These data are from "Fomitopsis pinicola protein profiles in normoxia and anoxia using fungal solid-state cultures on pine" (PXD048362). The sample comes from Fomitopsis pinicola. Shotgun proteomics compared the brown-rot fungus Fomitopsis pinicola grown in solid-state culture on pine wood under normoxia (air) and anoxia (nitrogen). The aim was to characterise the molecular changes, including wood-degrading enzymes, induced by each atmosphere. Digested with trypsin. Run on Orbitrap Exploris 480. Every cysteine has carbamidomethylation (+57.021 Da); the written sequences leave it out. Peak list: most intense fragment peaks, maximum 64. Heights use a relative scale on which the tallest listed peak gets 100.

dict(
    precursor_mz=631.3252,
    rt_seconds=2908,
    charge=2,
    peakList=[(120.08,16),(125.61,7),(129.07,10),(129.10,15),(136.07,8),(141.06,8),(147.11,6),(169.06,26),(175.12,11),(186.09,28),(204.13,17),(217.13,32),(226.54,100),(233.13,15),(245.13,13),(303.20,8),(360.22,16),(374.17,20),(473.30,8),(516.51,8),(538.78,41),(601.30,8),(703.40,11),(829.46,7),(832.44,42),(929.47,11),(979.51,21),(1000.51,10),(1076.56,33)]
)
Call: GQPFETEIGVGK
Posterior probability: 99%
Modifications: none
Monoisotopic mass: 1260.6350 Da
Intensity explained: 63%
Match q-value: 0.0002
Source protein: peptidylprolyl isomerase (FOMPIDRAFT_1139187, S8EQ61)
Precursor neutral mass: 1260.636 Da
Order taken from the database: G1-Q2, T6-E7
Peaks accounted for: 120.08 is imm. F; 129.10 is y1-H2O; 147.11 is y1; 169.06 is b2-NH3; 186.09 is b2; 204.13 is y2; 217.13 is internal PF-CO; 245.13 is internal PF; 303.20 is y3; 360.22 is y4; 374.17 is internal PFE; 473.30 is y5; 538.78 is y10^2+; 703.40 is y7; 832.44 is y8; 979.51 is y9; 1076.56 is y10